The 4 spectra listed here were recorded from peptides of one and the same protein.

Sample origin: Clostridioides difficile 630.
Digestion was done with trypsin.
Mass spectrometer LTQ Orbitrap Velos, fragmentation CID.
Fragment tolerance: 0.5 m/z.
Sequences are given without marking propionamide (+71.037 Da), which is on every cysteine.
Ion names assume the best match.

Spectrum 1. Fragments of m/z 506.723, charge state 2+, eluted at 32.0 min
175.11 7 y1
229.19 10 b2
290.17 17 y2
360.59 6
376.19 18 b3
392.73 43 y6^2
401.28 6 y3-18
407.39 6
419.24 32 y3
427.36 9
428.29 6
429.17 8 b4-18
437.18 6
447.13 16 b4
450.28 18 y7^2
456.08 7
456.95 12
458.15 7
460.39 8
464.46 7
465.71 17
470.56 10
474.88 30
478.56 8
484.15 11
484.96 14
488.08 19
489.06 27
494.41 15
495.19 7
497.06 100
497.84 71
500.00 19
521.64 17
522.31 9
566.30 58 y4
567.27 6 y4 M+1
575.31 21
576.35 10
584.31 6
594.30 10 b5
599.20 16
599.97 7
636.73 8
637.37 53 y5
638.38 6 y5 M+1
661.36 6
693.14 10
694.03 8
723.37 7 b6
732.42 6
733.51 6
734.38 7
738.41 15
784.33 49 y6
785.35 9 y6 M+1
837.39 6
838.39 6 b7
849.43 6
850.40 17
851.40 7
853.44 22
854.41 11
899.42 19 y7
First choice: LDM(+15.99)AFEDR
How sure: very strong, 99%

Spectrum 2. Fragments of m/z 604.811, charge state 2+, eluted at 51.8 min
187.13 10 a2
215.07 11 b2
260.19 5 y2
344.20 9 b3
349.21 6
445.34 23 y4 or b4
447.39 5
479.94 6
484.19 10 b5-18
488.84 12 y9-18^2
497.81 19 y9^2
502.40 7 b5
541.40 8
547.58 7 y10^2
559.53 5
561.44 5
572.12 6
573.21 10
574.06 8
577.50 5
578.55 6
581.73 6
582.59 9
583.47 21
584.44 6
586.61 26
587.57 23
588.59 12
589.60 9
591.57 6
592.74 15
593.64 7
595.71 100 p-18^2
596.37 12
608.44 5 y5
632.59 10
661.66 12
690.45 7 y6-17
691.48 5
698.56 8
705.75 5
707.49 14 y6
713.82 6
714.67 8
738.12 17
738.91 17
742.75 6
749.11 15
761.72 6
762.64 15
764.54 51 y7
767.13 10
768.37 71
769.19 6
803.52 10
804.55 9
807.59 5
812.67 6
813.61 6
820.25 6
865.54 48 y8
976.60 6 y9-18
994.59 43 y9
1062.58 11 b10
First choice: DVETGVYNALK
How sure: very strong, 99%

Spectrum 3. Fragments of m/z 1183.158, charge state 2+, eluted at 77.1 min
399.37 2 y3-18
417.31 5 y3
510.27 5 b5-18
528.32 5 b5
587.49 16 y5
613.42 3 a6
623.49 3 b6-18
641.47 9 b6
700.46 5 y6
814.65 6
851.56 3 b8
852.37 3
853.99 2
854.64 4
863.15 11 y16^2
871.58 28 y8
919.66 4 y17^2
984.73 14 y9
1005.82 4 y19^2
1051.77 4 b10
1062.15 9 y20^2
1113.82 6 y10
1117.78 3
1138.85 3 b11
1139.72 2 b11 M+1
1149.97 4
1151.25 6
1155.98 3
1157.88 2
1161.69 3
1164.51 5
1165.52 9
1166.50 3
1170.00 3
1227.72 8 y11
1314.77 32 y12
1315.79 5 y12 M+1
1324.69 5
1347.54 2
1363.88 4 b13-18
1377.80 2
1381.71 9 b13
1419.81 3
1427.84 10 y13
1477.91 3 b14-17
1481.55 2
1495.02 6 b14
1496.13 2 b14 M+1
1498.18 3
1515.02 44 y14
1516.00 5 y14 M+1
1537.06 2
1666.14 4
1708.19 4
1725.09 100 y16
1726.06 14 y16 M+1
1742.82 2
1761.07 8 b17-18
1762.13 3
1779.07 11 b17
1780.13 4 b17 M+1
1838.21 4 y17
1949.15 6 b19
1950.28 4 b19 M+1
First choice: EILGDIPISLSNEIGNIGILER
How sure: very strong, 99%

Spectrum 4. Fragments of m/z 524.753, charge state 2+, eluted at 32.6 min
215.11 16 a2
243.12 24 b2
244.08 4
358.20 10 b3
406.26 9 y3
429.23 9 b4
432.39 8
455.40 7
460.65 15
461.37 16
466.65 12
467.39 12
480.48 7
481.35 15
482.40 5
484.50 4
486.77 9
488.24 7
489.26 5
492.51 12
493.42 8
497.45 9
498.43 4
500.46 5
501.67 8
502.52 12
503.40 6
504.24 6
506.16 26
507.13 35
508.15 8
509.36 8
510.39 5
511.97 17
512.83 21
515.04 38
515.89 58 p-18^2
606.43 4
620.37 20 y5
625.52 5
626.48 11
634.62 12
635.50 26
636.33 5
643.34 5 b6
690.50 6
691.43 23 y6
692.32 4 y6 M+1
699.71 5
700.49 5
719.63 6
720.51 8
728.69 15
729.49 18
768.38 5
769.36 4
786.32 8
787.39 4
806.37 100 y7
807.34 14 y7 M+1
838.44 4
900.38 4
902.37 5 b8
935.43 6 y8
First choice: LEDAVDQMK
How sure: very strong, 99%

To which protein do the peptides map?
Hydantoinase (CD630_17180, X1W3M5).

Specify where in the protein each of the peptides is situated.
DVETGVYNALK (35-45), EILGDIPISLSNEIGNIGILER (149-170), LDMAFEDR (338-345), LEDAVDQMK (368-376).

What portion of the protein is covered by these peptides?
50 of 492 residues; coverage 10%.